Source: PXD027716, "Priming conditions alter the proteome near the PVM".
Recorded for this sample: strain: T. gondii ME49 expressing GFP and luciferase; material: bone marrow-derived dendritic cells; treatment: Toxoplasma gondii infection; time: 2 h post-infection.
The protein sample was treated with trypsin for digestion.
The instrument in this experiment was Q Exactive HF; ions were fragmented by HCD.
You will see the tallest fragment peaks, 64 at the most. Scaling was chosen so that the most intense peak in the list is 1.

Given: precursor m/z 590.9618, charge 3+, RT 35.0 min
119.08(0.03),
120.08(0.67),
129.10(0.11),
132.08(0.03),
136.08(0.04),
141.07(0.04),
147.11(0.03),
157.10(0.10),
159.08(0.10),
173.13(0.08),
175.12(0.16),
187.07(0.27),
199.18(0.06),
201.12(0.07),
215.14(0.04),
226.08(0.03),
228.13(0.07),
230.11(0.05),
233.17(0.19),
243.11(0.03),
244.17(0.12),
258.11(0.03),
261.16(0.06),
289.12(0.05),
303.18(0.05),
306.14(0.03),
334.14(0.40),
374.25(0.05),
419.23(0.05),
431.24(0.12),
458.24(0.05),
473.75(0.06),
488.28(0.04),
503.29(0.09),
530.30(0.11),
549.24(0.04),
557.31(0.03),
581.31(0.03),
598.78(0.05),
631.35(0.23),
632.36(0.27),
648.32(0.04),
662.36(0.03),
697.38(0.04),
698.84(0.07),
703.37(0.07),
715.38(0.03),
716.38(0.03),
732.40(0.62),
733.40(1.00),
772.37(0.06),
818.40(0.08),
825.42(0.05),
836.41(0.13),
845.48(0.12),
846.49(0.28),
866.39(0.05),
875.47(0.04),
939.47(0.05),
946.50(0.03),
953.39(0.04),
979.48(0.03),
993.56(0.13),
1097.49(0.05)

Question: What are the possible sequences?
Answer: VGAFTVVC[Trioxidation]KDAEEAKR
Confidence: probable, 90%

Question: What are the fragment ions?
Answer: 175.12 [y1], 374.25 [y3], 503.29 [y4], 703.37 [y6], 818.40 [y7], 946.50 [y8], 473.75 [y8 2+], 1097.49 [y9], 549.24 [y9 2+], 598.78 [y10 2+], 648.32 [y11 2+], 698.84 [y12 2+], 772.37 [y13 2+], 836.41 [y15 2+], 157.10 [b2], 228.13 [b3], 458.24 [b5-H2O], 557.31 [b6-H2O], 129.10 [a2], 419.23 [internal AFTV], 120.08 [imm F]

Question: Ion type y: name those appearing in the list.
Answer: y1, y3, y4, y6, y7, y8, y9, y10, y11, y12, y13 and y15.

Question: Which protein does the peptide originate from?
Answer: Aspartate aminotransferase, mitochondrial (Got2, P05202), residues 288 to 303.